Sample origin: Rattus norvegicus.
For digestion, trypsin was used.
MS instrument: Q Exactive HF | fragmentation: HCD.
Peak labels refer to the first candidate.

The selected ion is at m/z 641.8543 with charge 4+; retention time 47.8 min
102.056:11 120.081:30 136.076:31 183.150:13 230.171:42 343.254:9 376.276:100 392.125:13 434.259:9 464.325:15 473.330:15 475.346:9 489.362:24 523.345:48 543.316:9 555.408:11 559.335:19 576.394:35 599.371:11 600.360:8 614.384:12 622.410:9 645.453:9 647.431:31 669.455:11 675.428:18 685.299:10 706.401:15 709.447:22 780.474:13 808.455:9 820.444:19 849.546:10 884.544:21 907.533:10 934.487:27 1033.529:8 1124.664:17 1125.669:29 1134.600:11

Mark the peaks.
[(376.276, "y1"), (489.362, "y2"), (576.394, "y3"), (647.431, "y4"), (559.335, "b3"), (706.401, "b4"), (820.444, "b5"), (934.487, "b6"), (1134.600, "b8"), (102.056, "immonium E"), (120.081, "immonium F"), (230.171, "whole tag")]

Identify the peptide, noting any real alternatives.
[TMT6plex]-VTEFNNVTPLSEEEVASIK[TMT6plex]
Est. probability: 0.99
Further peaks fit a co-eluting peptide: [TMT6plex]-GFGFGLVK[TMT6plex] (2+), giving b2 434.259, y2 475.346, y4 645.453, b6 808.455, y6 849.546, b7 907.533